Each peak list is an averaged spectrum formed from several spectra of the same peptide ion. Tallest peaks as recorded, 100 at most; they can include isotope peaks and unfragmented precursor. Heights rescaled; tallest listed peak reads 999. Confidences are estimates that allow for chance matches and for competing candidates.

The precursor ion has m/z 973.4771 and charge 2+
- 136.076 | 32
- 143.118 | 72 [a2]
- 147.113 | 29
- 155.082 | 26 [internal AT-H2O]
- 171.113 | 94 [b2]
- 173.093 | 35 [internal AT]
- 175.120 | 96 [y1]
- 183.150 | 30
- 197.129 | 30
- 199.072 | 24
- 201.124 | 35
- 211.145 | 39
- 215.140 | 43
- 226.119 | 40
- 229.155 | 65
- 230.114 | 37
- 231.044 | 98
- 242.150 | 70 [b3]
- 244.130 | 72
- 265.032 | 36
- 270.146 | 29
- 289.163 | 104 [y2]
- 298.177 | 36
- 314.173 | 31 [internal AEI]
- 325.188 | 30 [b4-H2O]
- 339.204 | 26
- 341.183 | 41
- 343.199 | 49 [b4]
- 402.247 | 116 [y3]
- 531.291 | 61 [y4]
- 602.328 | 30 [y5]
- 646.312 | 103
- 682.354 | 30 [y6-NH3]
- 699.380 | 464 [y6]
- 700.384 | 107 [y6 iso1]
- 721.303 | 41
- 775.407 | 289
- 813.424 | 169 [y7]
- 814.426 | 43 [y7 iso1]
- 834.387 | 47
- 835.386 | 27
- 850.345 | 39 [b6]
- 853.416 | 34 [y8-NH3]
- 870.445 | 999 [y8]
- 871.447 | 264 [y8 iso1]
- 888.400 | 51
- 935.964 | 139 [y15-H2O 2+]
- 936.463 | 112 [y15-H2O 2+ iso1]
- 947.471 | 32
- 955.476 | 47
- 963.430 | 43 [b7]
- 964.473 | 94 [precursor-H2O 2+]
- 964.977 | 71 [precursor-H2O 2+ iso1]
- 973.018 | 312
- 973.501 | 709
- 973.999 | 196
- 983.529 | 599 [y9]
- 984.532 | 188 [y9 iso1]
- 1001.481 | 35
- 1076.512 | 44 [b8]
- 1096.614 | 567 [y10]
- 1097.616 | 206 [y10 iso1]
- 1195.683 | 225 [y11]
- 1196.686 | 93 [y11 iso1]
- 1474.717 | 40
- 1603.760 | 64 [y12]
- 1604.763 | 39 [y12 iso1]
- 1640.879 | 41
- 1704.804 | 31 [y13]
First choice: GIATC(gsh)VLLGNPAEINR 0.99
Modifications: glutathionylation on C5; Share of listed intensity explained: 67%; Cleavages seen: 14 of 15; Protein match: Phosphate acetyltransferase (pta, P0A9M8); Species: Escherichia coli

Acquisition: Species of origin: Escherichia coli. Spectra were acquired by HCD fragmentation.